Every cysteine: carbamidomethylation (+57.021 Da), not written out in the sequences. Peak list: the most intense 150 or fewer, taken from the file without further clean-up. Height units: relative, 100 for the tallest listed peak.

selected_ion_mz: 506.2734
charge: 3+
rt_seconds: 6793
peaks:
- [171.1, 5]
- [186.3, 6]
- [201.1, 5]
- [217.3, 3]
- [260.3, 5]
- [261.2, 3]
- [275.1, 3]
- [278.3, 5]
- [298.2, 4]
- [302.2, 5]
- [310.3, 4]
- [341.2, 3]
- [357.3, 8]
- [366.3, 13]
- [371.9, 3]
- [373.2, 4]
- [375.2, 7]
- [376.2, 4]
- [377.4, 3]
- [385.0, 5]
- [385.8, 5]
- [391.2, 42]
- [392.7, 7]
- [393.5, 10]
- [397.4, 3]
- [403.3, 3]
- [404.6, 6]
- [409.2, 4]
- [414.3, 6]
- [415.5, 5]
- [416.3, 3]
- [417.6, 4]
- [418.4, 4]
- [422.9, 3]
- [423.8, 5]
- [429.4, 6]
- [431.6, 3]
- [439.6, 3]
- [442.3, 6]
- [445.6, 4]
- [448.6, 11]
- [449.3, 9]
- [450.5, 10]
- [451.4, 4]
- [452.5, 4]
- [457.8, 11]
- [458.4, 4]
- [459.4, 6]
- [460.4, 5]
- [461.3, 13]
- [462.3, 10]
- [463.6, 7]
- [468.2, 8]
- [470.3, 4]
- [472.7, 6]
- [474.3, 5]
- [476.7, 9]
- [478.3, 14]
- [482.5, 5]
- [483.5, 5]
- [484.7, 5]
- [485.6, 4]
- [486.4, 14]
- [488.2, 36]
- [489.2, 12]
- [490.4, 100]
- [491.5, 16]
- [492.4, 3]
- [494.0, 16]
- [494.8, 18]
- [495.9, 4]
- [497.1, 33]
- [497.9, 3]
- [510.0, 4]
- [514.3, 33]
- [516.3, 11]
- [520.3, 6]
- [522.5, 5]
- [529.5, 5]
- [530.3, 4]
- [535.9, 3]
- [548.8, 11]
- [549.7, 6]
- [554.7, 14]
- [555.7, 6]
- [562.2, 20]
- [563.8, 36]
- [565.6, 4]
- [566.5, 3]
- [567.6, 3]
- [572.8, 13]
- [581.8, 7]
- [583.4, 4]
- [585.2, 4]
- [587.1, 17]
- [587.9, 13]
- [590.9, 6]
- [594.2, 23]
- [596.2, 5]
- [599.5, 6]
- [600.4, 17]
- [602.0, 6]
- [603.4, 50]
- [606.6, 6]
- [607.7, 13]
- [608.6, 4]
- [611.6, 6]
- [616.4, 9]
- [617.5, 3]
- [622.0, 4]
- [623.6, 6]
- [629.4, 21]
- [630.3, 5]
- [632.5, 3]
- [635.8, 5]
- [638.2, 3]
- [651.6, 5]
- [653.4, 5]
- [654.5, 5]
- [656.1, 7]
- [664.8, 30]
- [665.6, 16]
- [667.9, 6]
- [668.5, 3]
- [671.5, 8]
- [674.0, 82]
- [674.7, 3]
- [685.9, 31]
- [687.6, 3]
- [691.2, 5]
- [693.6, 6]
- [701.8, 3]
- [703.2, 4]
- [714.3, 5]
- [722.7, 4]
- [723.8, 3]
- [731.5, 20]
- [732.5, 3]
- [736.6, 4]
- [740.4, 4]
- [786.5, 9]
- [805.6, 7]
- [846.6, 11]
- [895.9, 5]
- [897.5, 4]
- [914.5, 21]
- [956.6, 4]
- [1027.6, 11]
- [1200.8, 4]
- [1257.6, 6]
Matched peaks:
- y2 +LK, 260.3
- y3 +M, 391.2
- y4 +V, 490.4
- y5 +L, 603.4
- y6 +Q, 731.5
- y6^2, 366.3
- y7 +D, 846.6
- y9^2 +NA, 516.3
- y10^2 +L, 572.8
- y11^2 +S, 616.4
- y12^2 +D, 674.0
- b2 +GL, 171.1
- b5 +DSL, 486.4
- b6 +N, 600.4
- b7 +A, 671.5
- b8 +D, 786.5
- b9 +Q, 914.5
- b9^2, 457.8
- b10 +L, 1027.6
- b10^2, 514.3
- b11^2 +V, 563.8
- b12^2 +M, 629.4
- b13^2 +L, 685.9
- y8-18^2, 450.5
- y4 iso1, 491.5
- y6 iso1, 732.5
Leading candidate: GLDSLNADQLVMLK
Match confidence: near certain, 99%
Other contenders: none
Modifications: none
Molecular formula: C65H113N17O22S
Calculated monoisotopic mass: 1515.7967 Da
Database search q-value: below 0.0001
From protein: Fructose-bisphosphate aldolase class 1 (fda, A6QK93)
Position in protein: 199-212
Protein's organism: Staphylococcus aureus
Residues the ladder does not order: G1-L2

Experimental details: The sample is from Staphylococcus aureus subsp. aureus str. Newman. The enzyme used for digestion was trypsin. Precursors were fragmented using CID. Fragments were measured at unit resolution, so match them within 0.5 m/z.